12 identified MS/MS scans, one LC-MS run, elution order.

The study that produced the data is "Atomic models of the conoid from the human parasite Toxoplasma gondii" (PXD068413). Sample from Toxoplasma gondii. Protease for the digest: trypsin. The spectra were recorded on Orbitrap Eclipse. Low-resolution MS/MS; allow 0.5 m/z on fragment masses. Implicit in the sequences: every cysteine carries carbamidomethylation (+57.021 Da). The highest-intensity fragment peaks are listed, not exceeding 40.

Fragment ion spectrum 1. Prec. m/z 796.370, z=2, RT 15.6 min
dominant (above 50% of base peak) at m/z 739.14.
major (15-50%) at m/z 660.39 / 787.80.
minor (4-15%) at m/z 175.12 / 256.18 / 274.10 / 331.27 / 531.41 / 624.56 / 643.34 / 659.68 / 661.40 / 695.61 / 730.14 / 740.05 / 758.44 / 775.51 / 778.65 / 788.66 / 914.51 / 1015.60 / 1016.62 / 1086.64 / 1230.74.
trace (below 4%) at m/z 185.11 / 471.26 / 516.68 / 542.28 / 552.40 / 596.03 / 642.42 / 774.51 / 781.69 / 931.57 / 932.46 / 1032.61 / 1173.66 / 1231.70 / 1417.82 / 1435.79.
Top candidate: DSAAGSATGVDEAERR
Estimated confidence: 0.99
Calculated monoisotopic mass: 1590.7234 Da
Protein: Transmembrane protein (TGME49_311230, A0A125YPQ0)
Taxon: Toxoplasma gondii
Precursor neutral mass: 1590.725 Da
Order not fixed by the main ion series: G9-V10, A13-E14
Fragment annotation:
| m/z | ion |
|---|---|
| 331.27 | y2 |
| 531.41 | y4 |
| 660.39 | y5 |
| 775.51 | y6 |
| 931.57 | y8 |
| 1032.61 | y9 |
| 552.40 | y10^2 |
| 596.03 | y11^2 |
| 624.56 | y12^2 |
| 695.61 | y14^2 |
| 739.14 | y15^2 |
| 274.10 | b3 |
| 932.46 | b11 |
| 1417.82 | b15 |
| 642.42 | y5-H2O |
| 758.44 | y6-NH3 |
| 1015.60 | y9-NH3 |
| 1086.64 | y10-NH3 |
| 1173.66 | y11-NH3 |
| 1230.74 | y12-NH3 |
| 185.11 | b2-H2O |
| 256.18 | b3-H2O |
| 471.26 | b6-H2O |
| 542.28 | b7-H2O |
| 175.12 | y1 or a2 |
| 914.51 | y8-NH3 or b11-H2O |
| 787.80 | precursor-H2O^2 |
| 1016.62 | y9-NH3 isotope |
| 1231.70 | y12-NH3 isotope |

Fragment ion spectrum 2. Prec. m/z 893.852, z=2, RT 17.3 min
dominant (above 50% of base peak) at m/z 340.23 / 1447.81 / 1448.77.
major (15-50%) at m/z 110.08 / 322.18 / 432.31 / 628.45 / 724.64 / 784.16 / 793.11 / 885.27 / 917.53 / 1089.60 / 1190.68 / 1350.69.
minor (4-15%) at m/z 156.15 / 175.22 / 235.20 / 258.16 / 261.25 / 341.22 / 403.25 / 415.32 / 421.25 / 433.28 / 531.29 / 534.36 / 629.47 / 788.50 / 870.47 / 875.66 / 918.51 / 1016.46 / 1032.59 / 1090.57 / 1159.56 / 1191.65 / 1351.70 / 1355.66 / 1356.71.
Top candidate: SDHPCTGDECPVPCR
Estimated confidence: 0.99
Calculated monoisotopic mass: 1785.6869 Da
Protein: Rhoptry metalloprotease toxolysin TLN1 (TLN1, S8G9G0)
Taxon: Toxoplasma gondii
Precursor neutral mass: 1785.689 Da
Order not fixed by the main ion series: S1-D2, P13-R15
Fragment annotation:
| m/z | ion |
|---|---|
| 432.31 | y3 |
| 531.29 | y4 |
| 628.45 | y5 |
| 788.50 | y6 |
| 917.53 | y7 |
| 1032.59 | y8 |
| 1089.60 | y9 |
| 1190.68 | y10 |
| 1350.69 | y11 |
| 1447.81 | y12 |
| 724.64 | y12^2 |
| 793.11 | y13^2 |
| 340.23 | b3 |
| 870.47 | b8 |
| 1159.56 | b10 |
| 1355.66 | b12 |
| 415.32 | y3-NH3 |
| 784.16 | y13-H2O^2 |
| 322.18 | b3-H2O |
| 885.27 | precursor-H2O^2 |
| 110.08 | imm(H) |
| 433.28 | y3 isotope |
| 629.47 | y5 isotope |
| 918.51 | y7 isotope |
| 1090.57 | y9 isotope |
| 1191.65 | y10 isotope |
| 1351.70 | y11 isotope |
| 1356.71 | b12 isotope |
| 1448.77 | y12 isotope |

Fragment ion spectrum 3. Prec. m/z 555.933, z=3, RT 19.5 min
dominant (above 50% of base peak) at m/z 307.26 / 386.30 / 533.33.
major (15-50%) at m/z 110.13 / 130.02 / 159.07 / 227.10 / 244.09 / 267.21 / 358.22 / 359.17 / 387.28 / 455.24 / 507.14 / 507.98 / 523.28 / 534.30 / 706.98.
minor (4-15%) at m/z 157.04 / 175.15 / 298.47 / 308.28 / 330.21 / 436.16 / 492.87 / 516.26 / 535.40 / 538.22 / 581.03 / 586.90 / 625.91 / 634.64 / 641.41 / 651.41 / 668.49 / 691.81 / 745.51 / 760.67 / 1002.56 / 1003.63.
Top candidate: ASQHSSFSSTLPSSSR
Estimated confidence: 0.90
Calculated monoisotopic mass: 1664.7754 Da
Protein: Arginyl-tRNA synthetase (TGME49_270690, S8GIW4)
Taxon: Toxoplasma gondii
Precursor neutral mass: 1664.777 Da
Order not fixed by the main ion series: A1-S2, Q3-L11
Fragment annotation:
| m/z | ion |
|---|---|
| 175.15 | y1 |
| 436.16 | y4 |
| 533.33 | y5 |
| 267.21 | y5^2 |
| 159.07 | b2 |
| 157.04 | y1-H2O |
| 244.09 | y2-H2O |
| 516.26 | y5-NH3 |
| 745.51 | b7 or y14-H2O^2 |
| 110.13 | imm(H) |
| 534.30 | y5 isotope |

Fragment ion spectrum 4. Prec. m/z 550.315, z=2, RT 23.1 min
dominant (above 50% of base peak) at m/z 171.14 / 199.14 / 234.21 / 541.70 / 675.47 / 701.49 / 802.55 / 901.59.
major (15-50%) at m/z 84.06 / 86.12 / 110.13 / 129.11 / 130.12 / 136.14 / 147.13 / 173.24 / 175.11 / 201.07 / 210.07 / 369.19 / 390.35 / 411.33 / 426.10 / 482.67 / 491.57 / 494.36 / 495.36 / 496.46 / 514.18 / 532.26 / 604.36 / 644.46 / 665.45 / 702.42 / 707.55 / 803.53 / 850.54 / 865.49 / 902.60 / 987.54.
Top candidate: VVVTGGNAGIGR
Estimated confidence: 0.90
Calculated monoisotopic mass: 1098.6146 Da
Protein: Oxidoreductase, short chain dehydrogenase/reductase family protein (TGRH88_048960, A0A7J6JVB1)
Taxon: Toxoplasma gondii
Precursor neutral mass: 1098.615 Da
Order not fixed by the main ion series: G6-G11
Fragment annotation:
| m/z | ion |
|---|---|
| 175.11 | y1 |
| 644.46 | y7 |
| 701.49 | y8 |
| 802.55 | y9 |
| 901.59 | y10 |
| 199.14 | b2 |
| 850.54 | b10-H2O |
| 171.14 | a2 |
| 541.70 | precursor-H2O^2 |
| 86.12 | imm(L/I) |
| 702.42 | y8 isotope |
| 803.53 | y9 isotope |
| 902.60 | y10 isotope |

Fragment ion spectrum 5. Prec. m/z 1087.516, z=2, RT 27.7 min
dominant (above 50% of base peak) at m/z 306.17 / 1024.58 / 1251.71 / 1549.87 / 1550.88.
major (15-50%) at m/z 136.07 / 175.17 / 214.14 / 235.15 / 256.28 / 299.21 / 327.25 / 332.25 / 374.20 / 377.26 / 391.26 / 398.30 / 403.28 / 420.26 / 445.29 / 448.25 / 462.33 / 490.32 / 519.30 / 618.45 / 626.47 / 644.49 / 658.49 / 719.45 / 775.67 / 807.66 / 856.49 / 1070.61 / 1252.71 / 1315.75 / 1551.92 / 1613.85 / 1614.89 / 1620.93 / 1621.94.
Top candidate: YAAALAPSNPNTM[Oxidation]HTVQSER
Estimated confidence: 0.99
Calculated monoisotopic mass: 2173.0222 Da
Protein: Sjogren's syndrome/scleroderma autoantigen 1 (Autoantigen p27) protein (TGME49_212260, S8GEK6)
Taxon: Toxoplasma gondii
Precursor neutral mass: 2173.017 Da
Order not fixed by the main ion series: Y1-A2, P7-N9, P10-N11, T12-M13, S18-E19
Fragment annotation:
| m/z | ion |
|---|---|
| 175.17 | y1 |
| 391.26 | y3 |
| 519.30 | y4 |
| 618.45 | y5 |
| 719.45 | y6 |
| 856.49 | y7 |
| 1315.75 | y11 |
| 1613.85 | y14 |
| 807.66 | y14^2 |
| 235.15 | b2 |
| 306.17 | b3 |
| 377.26 | b4 |
| 490.32 | b5 |
| 1070.61 | b11 |
| 374.20 | y3-NH3 |
| 462.33 | a5 |
| 658.49 | b7 or y11^2 |
| 1614.89 | y14 isotope |

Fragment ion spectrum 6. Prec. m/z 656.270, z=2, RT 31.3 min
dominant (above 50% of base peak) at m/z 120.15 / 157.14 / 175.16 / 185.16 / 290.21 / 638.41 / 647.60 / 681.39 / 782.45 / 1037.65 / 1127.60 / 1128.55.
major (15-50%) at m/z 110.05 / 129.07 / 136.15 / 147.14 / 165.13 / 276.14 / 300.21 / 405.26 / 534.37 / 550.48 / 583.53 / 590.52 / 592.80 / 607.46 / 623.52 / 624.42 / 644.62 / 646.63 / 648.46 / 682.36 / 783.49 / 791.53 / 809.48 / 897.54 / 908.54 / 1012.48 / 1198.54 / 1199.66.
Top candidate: LADDDTFEDDR
Estimated confidence: 0.99
Calculated monoisotopic mass: 1310.5263 Da
Protein: Rhoptry protein ROP15 (ROP15, S8GHP7)
Taxon: Toxoplasma gondii
Precursor neutral mass: 1310.525 Da
Order not fixed by the main ion series: none
Fragment annotation:
| m/z | ion |
|---|---|
| 175.16 | y1 |
| 290.21 | y2 |
| 405.26 | y3 |
| 534.37 | y4 |
| 681.39 | y5 |
| 782.45 | y6 |
| 897.54 | y7 |
| 1012.48 | y8 |
| 1127.60 | y9 |
| 1198.54 | y10 |
| 185.16 | b2 |
| 300.21 | b3 |
| 157.14 | a2 or y1-H2O |
| 647.60 | precursor-H2O^2 |
| 120.15 | imm(F) |
| 682.36 | y5 isotope |
| 783.49 | y6 isotope |
| 1128.55 | y9 isotope |
| 1199.66 | y10 isotope |

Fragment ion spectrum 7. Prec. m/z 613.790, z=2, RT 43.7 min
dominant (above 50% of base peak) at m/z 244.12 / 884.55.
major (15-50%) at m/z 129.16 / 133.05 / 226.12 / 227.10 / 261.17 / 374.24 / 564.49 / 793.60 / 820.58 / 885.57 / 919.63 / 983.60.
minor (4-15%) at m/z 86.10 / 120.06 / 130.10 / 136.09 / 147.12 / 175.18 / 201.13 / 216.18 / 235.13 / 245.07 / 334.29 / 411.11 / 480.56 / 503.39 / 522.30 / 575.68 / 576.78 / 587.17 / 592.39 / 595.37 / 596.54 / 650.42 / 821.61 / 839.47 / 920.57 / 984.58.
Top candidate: DQVSM[Oxidation]FELNK
Estimated confidence: 0.99
Calculated monoisotopic mass: 1225.5649 Da
Protein: DNA topoisomerase domain-containing protein (TGME49_273930, A0A125YLD3)
Taxon: Toxoplasma gondii
Precursor neutral mass: 1225.565 Da
Order not fixed by the main ion series: D1-Q2, S4-M5
Fragment annotation:
| m/z | ion |
|---|---|
| 147.12 | y1 |
| 261.17 | y2 |
| 374.24 | y3 |
| 503.39 | y4 |
| 650.42 | y5 |
| 884.55 | y7 |
| 983.60 | y8 |
| 244.12 | b2 |
| 129.16 | y1-H2O |
| 226.12 | b2-H2O |
| 227.10 | b2-NH3 |
| 216.18 | a2 |
| 86.10 | imm(L/I) |
| 120.06 | imm(F) |
| 885.57 | y7 isotope |
| 984.58 | y8 isotope |

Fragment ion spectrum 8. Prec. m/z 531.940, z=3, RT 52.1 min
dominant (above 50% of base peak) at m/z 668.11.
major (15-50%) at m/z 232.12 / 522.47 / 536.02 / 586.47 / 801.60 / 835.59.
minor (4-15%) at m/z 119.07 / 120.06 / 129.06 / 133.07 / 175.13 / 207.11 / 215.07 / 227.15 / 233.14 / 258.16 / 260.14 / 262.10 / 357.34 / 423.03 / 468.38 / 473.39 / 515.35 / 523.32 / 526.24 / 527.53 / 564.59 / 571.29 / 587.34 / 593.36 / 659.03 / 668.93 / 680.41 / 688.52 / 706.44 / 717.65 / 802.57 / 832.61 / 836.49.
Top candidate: CVYTPELTDAIRR
Estimated confidence: 0.99
Calculated monoisotopic mass: 1592.7981 Da
Protein: Uncharacterized protein (TGME49_246720, A0A125YIW9)
Taxon: Toxoplasma gondii
Precursor neutral mass: 1592.798 Da
Order not fixed by the main ion series: P5-D9, A10-R12
Fragment annotation:
| m/z | ion |
|---|---|
| 175.13 | y1 |
| 515.35 | y4 |
| 258.16 | y4^2 |
| 536.02 | y9^2 |
| 586.47 | y10^2 |
| 668.11 | y11^2 |
| 717.65 | y12^2 |
| 260.14 | b2 |
| 659.03 | y11-H2O^2 |
| 133.07 | a1 |
| 232.12 | a2 |
| 593.36 | a5 |
| 423.03 | y7^2 or b3 |
| 526.24 | precursor-H2O^3 |

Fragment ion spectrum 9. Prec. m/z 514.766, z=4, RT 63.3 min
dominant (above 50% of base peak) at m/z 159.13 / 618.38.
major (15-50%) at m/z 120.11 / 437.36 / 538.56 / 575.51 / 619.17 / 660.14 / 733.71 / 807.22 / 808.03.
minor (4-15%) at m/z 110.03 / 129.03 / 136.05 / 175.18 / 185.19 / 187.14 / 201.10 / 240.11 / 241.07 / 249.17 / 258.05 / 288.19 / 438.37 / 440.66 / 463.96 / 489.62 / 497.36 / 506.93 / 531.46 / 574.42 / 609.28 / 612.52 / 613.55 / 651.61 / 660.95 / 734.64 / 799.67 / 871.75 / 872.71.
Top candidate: SVQEFFTRPINYHVYR
Estimated confidence: 0.99
Calculated monoisotopic mass: 2055.0326 Da
Protein: phosphatidylserine decarboxylase (TGME49_269920, S8F4I9)
Taxon: Toxoplasma gondii
Precursor neutral mass: 2055.035 Da
Order not fixed by the main ion series: S1-V2, P9-Y12, V14-Y15
Fragment annotation:
| m/z | ion |
|---|---|
| 175.18 | y1 |
| 437.36 | y3 |
| 574.42 | y4 |
| 531.46 | y8^2 |
| 609.28 | y9^2 |
| 660.14 | y10^2 |
| 733.71 | y11^2 |
| 807.22 | y12^2 |
| 871.75 | y13^2 |
| 187.14 | b2 |
| 159.13 | a2 |
| 489.62 | y11^3 or b8-H2O^2 |
| 538.56 | y12^3 or b9-NH3^2 |
| 110.03 | imm(H) |
| 120.11 | imm(F) |
| 136.05 | imm(Y) |

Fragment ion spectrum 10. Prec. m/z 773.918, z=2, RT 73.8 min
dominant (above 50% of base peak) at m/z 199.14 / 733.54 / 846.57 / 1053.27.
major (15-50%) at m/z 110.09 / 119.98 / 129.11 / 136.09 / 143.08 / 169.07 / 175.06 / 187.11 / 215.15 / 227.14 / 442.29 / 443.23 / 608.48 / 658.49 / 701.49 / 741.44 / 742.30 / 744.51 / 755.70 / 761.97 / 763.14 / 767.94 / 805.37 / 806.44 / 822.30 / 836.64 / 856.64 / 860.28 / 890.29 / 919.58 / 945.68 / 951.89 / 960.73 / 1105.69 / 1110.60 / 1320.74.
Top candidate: LLSQCVLSLASAER
Estimated confidence: 0.90
Calculated monoisotopic mass: 1545.8185 Da
Protein: RAP domain-containing protein (TGME49_273885, S8GJN0)
Taxon: Toxoplasma gondii
Precursor neutral mass: 1545.821 Da
Order not fixed by the main ion series: S3-Q4, S8-E13
Fragment annotation:
| m/z | ion |
|---|---|
| 175.06 | y1 |
| 733.54 | y7 |
| 846.57 | y8 |
| 945.68 | y9 |
| 1105.69 | y10 |
| 1320.74 | y12 |
| 227.14 | b2 |
| 442.29 | b4 |
| 701.49 | b6 |
| 608.48 | y11-H2O^2 |
| 199.14 | a2 |

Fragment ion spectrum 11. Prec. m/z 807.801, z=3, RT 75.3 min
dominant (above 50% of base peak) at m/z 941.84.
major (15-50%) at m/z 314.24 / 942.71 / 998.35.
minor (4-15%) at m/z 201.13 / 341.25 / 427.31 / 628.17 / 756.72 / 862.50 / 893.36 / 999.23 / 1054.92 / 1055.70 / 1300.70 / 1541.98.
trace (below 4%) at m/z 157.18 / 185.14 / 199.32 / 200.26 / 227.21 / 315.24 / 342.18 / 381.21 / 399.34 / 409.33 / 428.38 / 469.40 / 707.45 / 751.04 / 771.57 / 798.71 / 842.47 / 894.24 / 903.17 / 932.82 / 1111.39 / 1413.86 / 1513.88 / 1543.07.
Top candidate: EALILPTATPPRPIPSLGQQPPK
Estimated confidence: 0.90
Calculated monoisotopic mass: 2420.3791 Da
Protein: Uncharacterized protein (TGME49_209490, S8F8V2)
Taxon: Toxoplasma gondii
Precursor neutral mass: 2420.381 Da
Order not fixed by the main ion series: E1-A2, A8-T9, P10-Q19, P21-K23
Fragment annotation:
| m/z | ion |
|---|---|
| 341.25 | y3 |
| 469.40 | y4 |
| 756.72 | y14^2 |
| 842.47 | y16^2 |
| 893.36 | y17^2 |
| 941.84 | y18^2 |
| 628.17 | y18^3 |
| 998.35 | y19^2 |
| 1054.92 | y20^2 |
| 1111.39 | y21^2 |
| 201.13 | b2 |
| 314.24 | b3 |
| 427.31 | b4 |
| 227.21 | y2-NH3 |
| 1300.70 | y12-NH3 |
| 409.33 | b4-H2O |
| 399.34 | a4 |
| 428.38 | b4 isotope |

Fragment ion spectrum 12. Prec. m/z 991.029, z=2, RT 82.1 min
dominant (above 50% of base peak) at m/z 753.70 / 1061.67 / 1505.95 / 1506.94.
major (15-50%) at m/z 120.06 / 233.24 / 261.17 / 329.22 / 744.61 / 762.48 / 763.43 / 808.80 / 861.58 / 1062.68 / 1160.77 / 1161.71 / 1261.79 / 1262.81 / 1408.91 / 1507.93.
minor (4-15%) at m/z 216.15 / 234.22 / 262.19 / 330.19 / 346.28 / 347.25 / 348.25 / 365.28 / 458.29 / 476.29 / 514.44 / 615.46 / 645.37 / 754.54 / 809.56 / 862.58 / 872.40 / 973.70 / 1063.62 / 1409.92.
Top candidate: FLSQPFTVAEVFTGKPGR
Estimated confidence: 0.99
Calculated monoisotopic mass: 1980.0469 Da
Protein: ATP synthase subunit beta (ATPB, A0A125YYY5)
Taxon: Toxoplasma gondii
Precursor neutral mass: 1980.043 Da
Order not fixed by the main ion series: F1-L2, A9-E10, G14-K15, P16-R18
Fragment annotation:
| m/z | ion |
|---|---|
| 329.22 | y3 |
| 514.44 | y5 |
| 615.46 | y6 |
| 762.48 | y7 |
| 861.58 | y8 |
| 1061.67 | y10 |
| 1160.77 | y11 |
| 1261.79 | y12 |
| 1408.91 | y13 |
| 1505.95 | y14 |
| 753.70 | y14^2 |
| 261.17 | b2 |
| 348.25 | b3 |
| 476.29 | b4 |
| 458.29 | b4-H2O |
| 1506.94 | b14-H2O |
| 233.24 | a2 |
| 744.61 | y14-H2O^2 or y7-H2O |
| 973.70 | b9-H2O or y9-NH3 |
| 763.43 | y7 isotope |
| 862.58 | y8 isotope |
| 1062.68 | y10 isotope |
| 1161.71 | y11 isotope |
| 1262.81 | y12 isotope |
| 1409.92 | y13 isotope |
| 1507.93 | b14-H2O isotope |